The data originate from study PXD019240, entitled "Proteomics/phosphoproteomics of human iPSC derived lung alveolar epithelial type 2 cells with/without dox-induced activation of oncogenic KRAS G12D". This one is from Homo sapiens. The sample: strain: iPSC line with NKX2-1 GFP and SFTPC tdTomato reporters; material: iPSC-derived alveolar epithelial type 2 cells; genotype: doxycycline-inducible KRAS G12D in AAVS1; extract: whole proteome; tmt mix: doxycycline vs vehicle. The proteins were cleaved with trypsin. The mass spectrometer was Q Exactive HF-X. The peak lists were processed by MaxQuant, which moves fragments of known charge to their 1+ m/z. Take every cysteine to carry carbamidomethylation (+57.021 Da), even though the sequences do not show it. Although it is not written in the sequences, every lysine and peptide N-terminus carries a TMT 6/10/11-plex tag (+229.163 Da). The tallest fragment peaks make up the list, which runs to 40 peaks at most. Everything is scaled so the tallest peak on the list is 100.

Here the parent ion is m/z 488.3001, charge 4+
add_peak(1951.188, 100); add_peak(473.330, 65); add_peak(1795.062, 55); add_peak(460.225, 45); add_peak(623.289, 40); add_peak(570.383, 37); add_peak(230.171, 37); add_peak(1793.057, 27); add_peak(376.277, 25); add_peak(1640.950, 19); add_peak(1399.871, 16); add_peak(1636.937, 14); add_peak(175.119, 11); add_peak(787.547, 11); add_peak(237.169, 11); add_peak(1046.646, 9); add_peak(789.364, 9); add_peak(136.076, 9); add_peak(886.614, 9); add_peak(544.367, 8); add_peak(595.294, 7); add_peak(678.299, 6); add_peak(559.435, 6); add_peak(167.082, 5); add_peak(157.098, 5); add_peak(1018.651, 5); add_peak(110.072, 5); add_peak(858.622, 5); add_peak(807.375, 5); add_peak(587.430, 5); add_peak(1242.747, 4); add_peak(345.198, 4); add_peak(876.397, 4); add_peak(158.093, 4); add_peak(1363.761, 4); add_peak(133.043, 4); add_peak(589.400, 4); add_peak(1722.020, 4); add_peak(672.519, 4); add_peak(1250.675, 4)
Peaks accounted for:
ion	m/z
y1 +R	175.119
y3 +KG	589.400
y9	1250.675
y10 +L	1363.761
b1 +K	587.430
b3 +LS	787.547
b4 +V	886.614
b5 +C	1046.646
y1-NH3	158.093
a1	559.435
a2	672.519
a4	858.622
a5	1018.651
imm(C(cam))	133.043
whole tag	230.171
Ranking:
* KLSVCVSEKGR: 90%
Modified residues: only the fixed ones; Matched intensity: 18%; Cleavages seen: 7 of 10; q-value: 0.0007; Source protein: DIS3-like exonuclease 2 (DIS3L2, Q8IYB7); Neutral mass: 1949.171 Da; Order not fixed by the main ion series: V6-E8, K9-G10